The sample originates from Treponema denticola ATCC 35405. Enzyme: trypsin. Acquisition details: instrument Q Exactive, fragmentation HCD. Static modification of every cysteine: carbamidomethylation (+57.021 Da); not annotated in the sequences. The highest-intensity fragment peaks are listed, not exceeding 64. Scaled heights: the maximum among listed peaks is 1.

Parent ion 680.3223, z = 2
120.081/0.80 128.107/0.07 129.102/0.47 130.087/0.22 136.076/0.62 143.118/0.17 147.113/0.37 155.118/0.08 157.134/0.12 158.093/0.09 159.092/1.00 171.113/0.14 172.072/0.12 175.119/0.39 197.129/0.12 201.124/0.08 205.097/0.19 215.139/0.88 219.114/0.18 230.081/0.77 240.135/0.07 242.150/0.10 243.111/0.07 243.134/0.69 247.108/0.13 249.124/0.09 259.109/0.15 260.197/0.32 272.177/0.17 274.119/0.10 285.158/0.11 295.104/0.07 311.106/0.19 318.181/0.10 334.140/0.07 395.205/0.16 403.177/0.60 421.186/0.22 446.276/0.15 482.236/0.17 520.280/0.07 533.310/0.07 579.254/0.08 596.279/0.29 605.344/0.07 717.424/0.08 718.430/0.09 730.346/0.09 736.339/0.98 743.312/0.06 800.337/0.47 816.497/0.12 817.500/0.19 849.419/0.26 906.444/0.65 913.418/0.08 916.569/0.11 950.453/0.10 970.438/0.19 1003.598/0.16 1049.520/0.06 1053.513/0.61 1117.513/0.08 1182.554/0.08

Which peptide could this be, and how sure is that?
LEFGLGM(+15.99)NSGYR
Chance of being right: 99%

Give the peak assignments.
120.081 [imm. F], 136.076 [imm. Y], 158.093 [y1-NH3], 175.119 [y1], 215.139 [a2], 243.134 [b2], 318.181 [internal FGL], 334.140 [internal EFG], 395.205 [y3], 482.236 [y4], 579.254 [y5-NH3], 596.279 [y5], 736.339 [y7-CH4SO], 743.312 [y6], 800.337 [y7], 849.419 [y8-CH4SO], 906.444 [y9-CH4SO], 913.418 [y8], 970.438 [y9], 1053.513 [y10-CH4SO], 1117.513 [y10], 1182.554 [y11-CH4SO]

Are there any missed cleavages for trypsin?
No missed sites.

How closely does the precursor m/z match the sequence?
Taking 680.3217 as the calculated m/z, the error equals +0.9 ppm.

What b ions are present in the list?
b2.

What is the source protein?
Outer membrane protein assembly factor BamA (TDE_2601, Q73JH4), residues 551 to 562.